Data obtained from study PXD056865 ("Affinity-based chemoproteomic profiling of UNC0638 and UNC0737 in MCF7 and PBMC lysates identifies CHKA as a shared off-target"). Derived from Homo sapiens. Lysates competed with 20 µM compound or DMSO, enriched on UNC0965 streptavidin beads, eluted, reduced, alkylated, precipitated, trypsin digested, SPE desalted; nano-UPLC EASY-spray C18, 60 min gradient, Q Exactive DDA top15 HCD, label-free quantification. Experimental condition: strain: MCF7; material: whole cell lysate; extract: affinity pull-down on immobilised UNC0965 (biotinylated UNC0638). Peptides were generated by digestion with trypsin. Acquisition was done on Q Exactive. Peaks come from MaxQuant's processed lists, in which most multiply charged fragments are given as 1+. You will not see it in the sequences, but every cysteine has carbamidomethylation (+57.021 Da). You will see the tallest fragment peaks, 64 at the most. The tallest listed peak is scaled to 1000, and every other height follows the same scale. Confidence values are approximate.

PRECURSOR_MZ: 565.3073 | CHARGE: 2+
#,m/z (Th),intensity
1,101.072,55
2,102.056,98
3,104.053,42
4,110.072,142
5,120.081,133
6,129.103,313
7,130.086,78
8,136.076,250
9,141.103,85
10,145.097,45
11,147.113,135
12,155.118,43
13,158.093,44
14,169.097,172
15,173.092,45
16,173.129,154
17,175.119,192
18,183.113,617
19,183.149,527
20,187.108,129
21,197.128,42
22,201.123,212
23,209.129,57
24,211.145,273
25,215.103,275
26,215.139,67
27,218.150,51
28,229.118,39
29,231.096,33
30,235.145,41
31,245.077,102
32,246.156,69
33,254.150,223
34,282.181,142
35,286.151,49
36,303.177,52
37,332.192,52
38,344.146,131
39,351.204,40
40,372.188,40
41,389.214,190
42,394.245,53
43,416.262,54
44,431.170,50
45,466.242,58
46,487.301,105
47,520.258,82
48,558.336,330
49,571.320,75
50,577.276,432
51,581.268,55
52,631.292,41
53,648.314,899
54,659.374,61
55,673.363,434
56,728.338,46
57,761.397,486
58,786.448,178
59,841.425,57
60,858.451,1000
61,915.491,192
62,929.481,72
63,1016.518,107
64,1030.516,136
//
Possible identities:
1) LSAPLAGMGNAK (99%)
Share of listed intensity explained: 62%
Cleavages seen: 11 of 11
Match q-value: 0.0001
Residues whose order the peaks leave open: none
Annotation:
104.053 immonium M
129.103 y1-H2O+
130.086 y1-NH3+
141.103 internal-AP-CO
147.113 y1+
169.097 internal-AP
173.129 a2+
183.113 b2-H2O+
183.149 internal-PL-CO
201.123 b2+
211.145 internal-PL
218.150 y2+
254.150 b3-H2O+
282.181 internal-APL
332.192 y3+
351.204 b4-H2O+
372.188 y4-NH3+
389.214 y4+
520.258 y5+
577.276 y6+
631.292 y7-NH3+
648.314 y7+
761.397 y8+
841.425 y9-NH3+
858.451 y9+
929.481 y10+
1016.518 y11+